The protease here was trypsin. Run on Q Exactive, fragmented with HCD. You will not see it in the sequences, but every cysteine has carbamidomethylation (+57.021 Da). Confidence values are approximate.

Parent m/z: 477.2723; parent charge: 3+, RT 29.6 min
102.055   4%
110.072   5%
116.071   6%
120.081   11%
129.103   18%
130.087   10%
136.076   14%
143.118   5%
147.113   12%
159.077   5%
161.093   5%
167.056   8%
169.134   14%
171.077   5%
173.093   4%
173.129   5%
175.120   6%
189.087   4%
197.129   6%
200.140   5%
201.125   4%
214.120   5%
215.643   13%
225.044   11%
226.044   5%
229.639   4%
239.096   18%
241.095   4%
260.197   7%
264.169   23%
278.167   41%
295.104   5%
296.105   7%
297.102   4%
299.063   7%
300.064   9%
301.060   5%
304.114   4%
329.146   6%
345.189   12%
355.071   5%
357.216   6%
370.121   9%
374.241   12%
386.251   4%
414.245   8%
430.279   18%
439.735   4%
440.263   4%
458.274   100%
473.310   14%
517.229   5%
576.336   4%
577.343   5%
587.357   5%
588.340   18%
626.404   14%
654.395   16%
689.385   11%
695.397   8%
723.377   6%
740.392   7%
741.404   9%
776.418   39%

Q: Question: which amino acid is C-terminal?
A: K, that is, lysine.

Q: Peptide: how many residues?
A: Number of residues: 13.

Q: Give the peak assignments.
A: 147.113 y1 +K, 260.197 y2 +I, 374.241 y3 +N, 473.310 y4 +V, 588.340 y5 +D, 689.385 y6 +T, 776.418 y7 +S, 345.189 b3 +SRT, 458.274 b4 +I, 229.639 b4 2+, 278.167 b5 2+ +P, 654.395 b6 +V, 129.103 y1-H2O, 130.087 y1-NH3, 357.216 y3-NH3, 440.263 b4-H2O, 430.279 a4, 626.404 a6, 161.093 internal ST-CO, 169.134 internal PV-CO, 171.077 internal ST-H2O, 189.087 internal ST, 197.129 internal PV, 214.120 internal VN, 304.114 internal STD, 329.146 internal DVN

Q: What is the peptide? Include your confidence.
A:
  SRTIPVSTDVNIK (99%)